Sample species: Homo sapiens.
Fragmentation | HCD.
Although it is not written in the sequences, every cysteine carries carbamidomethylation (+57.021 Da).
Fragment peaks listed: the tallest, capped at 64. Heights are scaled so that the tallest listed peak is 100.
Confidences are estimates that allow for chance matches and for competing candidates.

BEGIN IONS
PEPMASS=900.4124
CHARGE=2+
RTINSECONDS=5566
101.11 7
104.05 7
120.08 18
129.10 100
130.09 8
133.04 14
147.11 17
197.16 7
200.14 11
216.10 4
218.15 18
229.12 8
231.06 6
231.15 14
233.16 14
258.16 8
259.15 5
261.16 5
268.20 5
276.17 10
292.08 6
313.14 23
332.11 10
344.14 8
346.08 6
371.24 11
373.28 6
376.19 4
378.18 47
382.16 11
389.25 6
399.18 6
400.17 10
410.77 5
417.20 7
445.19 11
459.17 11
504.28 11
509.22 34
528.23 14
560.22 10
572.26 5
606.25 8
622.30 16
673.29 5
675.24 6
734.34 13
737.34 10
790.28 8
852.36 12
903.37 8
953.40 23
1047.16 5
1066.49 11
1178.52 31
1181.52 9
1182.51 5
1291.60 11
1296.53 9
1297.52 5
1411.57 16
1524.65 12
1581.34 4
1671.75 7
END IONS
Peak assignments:
y1-H2O 129.10
y3 378.18
y4 509.22
b10 1178.52
y8 953.40
immonium F 120.08
y2 218.15
y1 147.11
y12 1411.57
y5 622.30
int(FL-CO) 233.16
immonium C(cam) 133.04
b6 734.34
y7 852.36
y13 1524.65
y9 1066.49
int(LDDD) 459.17
y2-H2O 200.14
b11 1291.60
b3-H2O 371.24
b4 504.28
int(DDIT) 445.19
int(TDD) 332.11
b2 276.17
y6 737.34
y11 1296.53
y10 1181.52
y1-NH3 130.09
int(LD) 229.12
b2-H2O 258.16
int(LDD) 344.14
a1 101.11
immonium M 104.05
y14 1671.75
b3 389.25
int(MC) 292.08
int(DD) 231.06
int(FL) 261.16
b2-NH3 259.15
int(FLD) 376.19
Possible peptides:
  KFLDDDITDDIMCAK (high)
Modifications: only the fixed ones
Chemical formula: C76H122N18O28S2
Mass error: -0.8 ppm
Matched intensity: 76%
From protein: Alpha-lactalbumin (LALBA, P00709)
Residues: 98-112
Organism: Homo sapiens
Measured neutral mass: 1798.810 Da
Order not fixed by the main ion series: none